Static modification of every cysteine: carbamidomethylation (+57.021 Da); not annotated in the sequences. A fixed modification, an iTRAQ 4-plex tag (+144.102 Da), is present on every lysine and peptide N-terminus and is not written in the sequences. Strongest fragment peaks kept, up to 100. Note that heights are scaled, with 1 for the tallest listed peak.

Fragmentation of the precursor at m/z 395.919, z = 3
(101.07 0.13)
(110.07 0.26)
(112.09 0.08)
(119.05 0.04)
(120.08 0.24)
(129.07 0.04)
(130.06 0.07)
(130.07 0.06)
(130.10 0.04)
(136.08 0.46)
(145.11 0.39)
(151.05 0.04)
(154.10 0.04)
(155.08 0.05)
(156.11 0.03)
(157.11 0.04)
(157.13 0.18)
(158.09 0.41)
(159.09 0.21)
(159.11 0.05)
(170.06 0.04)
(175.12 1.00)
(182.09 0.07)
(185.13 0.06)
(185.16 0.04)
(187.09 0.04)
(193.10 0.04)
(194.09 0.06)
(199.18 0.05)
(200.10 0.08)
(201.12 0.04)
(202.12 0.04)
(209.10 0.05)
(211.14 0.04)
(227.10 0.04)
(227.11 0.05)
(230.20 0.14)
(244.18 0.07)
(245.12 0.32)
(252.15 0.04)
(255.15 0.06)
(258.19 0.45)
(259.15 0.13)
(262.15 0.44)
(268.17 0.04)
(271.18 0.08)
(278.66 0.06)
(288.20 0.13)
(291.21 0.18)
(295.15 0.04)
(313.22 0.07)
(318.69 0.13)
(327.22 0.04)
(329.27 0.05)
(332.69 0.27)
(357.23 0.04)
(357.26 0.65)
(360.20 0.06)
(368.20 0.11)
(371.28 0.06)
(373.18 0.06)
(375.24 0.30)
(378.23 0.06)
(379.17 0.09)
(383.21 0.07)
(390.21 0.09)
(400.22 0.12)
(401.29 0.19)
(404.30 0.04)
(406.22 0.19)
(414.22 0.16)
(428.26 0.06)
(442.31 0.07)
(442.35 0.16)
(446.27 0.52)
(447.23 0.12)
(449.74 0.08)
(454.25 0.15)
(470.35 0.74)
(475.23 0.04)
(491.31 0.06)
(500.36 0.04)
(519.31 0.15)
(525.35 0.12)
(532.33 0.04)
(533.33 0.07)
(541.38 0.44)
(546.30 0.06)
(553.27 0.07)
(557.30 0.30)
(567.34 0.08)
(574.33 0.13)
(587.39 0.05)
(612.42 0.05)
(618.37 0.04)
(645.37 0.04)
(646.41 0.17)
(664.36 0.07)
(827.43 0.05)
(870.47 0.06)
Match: IVLAAQAISR [50%]; alternatively LVLAAQALSR [50%]
Neutral mass: 1184.735 Da
Assignments, assuming the first: immonium Q 101.07, immonium R-NH3 112.09, tag ion 145.11, y1-H2O 157.11, LA-CO internal 157.13, y1-NH3 158.09, y1 175.12, LA internal 185.13, AQ internal 200.10, IS internal 201.12, a1 230.20, y2-NH3 245.12, b1 258.19, y2 262.15, y5-H2O++ 278.66, a2 329.27, y3-H2O 357.23, b2 357.26, y3 375.24, QAIS internal 400.22, y4-H2O 428.26, a3 442.35, y4 446.27, b3 470.35, b4 541.38, y5-NH3 557.30, y5 574.33, b5 612.42, y6 645.37

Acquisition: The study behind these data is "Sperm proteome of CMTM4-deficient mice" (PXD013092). Species: Mus musculus. Sample details: material: sperm; itraq mix: Cmtm4 knockout and wild type. Digestion: trypsin. Spectra from Q Exactive.